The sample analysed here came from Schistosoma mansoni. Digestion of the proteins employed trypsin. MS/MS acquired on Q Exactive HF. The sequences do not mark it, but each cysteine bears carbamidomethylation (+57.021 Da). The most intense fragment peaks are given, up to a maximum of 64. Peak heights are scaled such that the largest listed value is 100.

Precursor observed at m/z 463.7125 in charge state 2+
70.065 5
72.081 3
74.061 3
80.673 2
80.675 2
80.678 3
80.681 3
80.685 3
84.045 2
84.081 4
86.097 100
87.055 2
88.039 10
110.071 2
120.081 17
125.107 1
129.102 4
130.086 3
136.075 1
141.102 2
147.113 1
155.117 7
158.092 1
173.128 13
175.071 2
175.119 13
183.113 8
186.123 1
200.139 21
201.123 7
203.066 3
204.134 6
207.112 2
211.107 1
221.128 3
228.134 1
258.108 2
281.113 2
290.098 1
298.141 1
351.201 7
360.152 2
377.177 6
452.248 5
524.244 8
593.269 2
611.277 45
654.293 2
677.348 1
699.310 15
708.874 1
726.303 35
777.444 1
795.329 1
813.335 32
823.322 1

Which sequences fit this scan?
LSDSFSDR
Est. probability: 99%

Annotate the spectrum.
Imm-L/I 86.097, y5 611.277, y6 726.303, y7 813.335, Imm-F 120.081, a2 173.128, y1 175.119, Imm-D 88.039, y4 524.244, b2-H2O 183.113, b2 201.123, y3 377.177, SD internal 203.066, SD-CO internal 175.071, y5-H2O 593.269, y3-NH3 360.152, SDS internal 290.098, y7-H2O 795.329, y1-NH3 158.092, b3-H2O 298.141

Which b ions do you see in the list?
b2.